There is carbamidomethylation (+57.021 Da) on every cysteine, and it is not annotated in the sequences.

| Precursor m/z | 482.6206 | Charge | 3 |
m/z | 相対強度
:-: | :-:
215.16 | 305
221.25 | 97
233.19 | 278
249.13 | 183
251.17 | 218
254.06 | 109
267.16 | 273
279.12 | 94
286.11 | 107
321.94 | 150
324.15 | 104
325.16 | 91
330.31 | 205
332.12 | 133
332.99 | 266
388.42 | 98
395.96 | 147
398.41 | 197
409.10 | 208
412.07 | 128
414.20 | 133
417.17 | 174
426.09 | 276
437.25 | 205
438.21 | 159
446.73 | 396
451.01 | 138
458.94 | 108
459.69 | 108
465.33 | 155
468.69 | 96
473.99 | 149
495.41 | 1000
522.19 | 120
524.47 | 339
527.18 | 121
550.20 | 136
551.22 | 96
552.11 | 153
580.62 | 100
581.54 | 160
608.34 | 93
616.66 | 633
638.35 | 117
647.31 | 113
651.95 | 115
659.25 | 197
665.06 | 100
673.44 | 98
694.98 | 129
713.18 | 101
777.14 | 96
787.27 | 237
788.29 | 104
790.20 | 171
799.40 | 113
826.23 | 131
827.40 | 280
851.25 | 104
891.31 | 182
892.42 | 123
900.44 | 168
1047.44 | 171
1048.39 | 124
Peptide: TIAIFINQIREK [99%]
PTMs: none; Formula: C66H112N18O18; Cleavages seen: 5 of 11; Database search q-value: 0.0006; Protein match: Protein RecA (recA, P16971); Stretches of unproven order: T1-I2, N7-K12
Assignments:
mz,ion
787.27,y6
900.44,y7 +I
1047.44,y8 +F
524.47,y8++
580.62,y9++ +I
616.66,y10++ +A
215.16,b2 +TI
286.11,b3 +A
659.25,b6 +IFI
330.31,b6++
527.18,y4-H2O
788.29,y6 iso1
1048.39,y8 iso1

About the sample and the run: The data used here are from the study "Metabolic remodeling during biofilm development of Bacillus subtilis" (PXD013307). The origin of the sample is Bacillus subtilis subsp. subtilis NCIB 3610 = ATCC 6051 = DSM 10. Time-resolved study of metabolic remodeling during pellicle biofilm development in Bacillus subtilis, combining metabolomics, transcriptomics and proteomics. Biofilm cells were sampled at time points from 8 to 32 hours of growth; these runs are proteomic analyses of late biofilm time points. Recorded for this sample: strain: NCIB 3610; material: pellicle biofilm cells; time: 32 h. Proteolysis was carried out with trypsin. Frag. method: HCD. Fragment masses are of low resolution, good to about 0.5 m/z.